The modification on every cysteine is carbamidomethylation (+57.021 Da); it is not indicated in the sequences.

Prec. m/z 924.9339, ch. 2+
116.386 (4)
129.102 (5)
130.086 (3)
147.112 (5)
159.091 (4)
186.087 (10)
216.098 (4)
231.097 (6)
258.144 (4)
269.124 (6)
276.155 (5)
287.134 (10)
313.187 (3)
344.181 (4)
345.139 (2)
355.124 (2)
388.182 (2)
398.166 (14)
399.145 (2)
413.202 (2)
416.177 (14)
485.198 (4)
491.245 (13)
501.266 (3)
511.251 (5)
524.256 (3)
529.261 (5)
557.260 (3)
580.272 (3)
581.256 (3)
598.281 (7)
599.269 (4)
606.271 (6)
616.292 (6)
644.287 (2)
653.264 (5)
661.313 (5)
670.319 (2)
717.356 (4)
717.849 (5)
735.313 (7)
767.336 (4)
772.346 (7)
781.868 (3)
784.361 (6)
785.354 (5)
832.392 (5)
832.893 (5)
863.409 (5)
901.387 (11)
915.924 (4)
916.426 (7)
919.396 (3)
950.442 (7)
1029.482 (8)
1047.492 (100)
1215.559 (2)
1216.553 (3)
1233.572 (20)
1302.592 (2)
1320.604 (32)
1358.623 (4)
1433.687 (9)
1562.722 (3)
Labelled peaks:
| m/z | ion |
|---|---|
| 147.112 | y1 +K |
| 276.155 | y2 +E |
| 491.245 | y4 +SQ |
| 606.271 | y5 +D |
| 735.313 | y6 +E |
| 863.409 | y7 +K |
| 950.442 | y8 +S |
| 1047.492 | y9 +P |
| 524.256 | y9²⁺ |
| 1233.572 | y10 +W |
| 1320.604 | y11 +S |
| 1433.687 | y12 +L |
| 1562.722 | y13 +E |
| 781.868 | y13²⁺ |
| 832.392 | y14²⁺ +T |
| 186.087 | b2 +AN |
| 287.134 | b3 +T |
| 416.177 | b4 +E |
| 529.261 | b5 +L |
| 616.292 | b6 +S |
| 1358.623 | b12 |
| 129.102 | y1-H2O |
| 130.086 | y1-NH3 |
| 258.144 | y2-H2O |
| 1029.482 | y9-H2O |
| 1215.559 | y10-H2O |
| 1216.553 | y10-NH3 |
| 1302.592 | y11-H2O |
| 269.124 | b3-H2O |
| 398.166 | b4-H2O |
| 511.251 | b5-H2O |
| 598.281 | b6-H2O |
| 599.269 | b6-NH3 |
| 784.361 | b7-H2O |
| 388.182 | a4 |
| 501.266 | a5 |
| 915.924 | parent-H2O²⁺ |
| 916.426 | parent-NH3²⁺ |
| 216.098 | internal-NT |
| 231.097 | internal-TE |
| 313.187 | internal-PSK |
| 344.181 | internal-TEL |
| 345.139 | internal-NTE |
| 644.287 | internal-PSKEDS |
| 159.091 | Imm-W |
| 832.893 | y14²⁺ M+1 |
Interpretation: ANTELSWPSKEDSQEK, 0.99
Mods: none; Formula: C78H121N21O31; Precursor error: -0.3 ppm; Explained intensity: 84%; Cleavages seen: 13 of 15; Species: Homo sapiens; Order taken from the database: A1-N2, S13-Q14

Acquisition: The sample comes from Homo sapiens. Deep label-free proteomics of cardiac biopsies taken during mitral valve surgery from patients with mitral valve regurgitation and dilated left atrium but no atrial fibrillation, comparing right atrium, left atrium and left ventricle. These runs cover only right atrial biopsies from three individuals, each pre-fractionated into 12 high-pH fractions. Experimental condition: material: right atrium biopsy; clinical group: mitral valve regurgitation; fraction: 8. Digested with trypsin. Data were collected with HCD fragmentation on Q Exactive.